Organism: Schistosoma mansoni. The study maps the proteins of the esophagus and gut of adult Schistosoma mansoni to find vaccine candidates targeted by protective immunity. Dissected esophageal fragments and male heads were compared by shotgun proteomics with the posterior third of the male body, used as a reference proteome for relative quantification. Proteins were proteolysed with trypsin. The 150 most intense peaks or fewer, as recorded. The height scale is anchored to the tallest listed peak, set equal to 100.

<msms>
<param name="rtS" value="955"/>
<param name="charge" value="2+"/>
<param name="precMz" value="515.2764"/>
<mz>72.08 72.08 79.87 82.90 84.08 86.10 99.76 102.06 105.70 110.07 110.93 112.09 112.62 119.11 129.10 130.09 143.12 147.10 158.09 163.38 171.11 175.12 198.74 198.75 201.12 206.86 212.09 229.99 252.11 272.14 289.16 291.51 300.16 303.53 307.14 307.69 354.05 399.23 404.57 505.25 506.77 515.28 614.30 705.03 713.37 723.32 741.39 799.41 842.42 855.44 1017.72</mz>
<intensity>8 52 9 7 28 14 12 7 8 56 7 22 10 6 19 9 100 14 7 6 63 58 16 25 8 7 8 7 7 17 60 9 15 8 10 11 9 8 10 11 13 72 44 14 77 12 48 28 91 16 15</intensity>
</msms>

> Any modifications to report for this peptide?
No modification to report.

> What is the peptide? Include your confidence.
{"AVEVGRENR": "confident, 99%"}

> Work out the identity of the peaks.
immonium V (72.08) | immonium E (102.06) | immonium R-NH3 (112.09) | a2+ (143.12) | y1-NH3+ (158.09) | b2+ (171.11) | y1+ (175.12) | y2-NH3+ (272.14) | y2+ (289.16) | b3+ (300.16) | b4+ (399.23) | prec-NH3++ (506.77) | prec++ (515.28) | y5-NH3+ (614.30) | y6-NH3+ (713.37) | b7+ (741.39) | y7-NH3+ (842.42) | b8+ (855.44)

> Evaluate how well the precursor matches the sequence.
The calculated value is m/z 515.2754, and the resulting error is +1.9 ppm.

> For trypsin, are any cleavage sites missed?
1, after R6.

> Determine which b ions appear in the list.
b2, b3, b4, b7 and b8.

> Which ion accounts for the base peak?
m/z 143.12: a2+, the first 2 residues (AV), charge 1+, minus CO.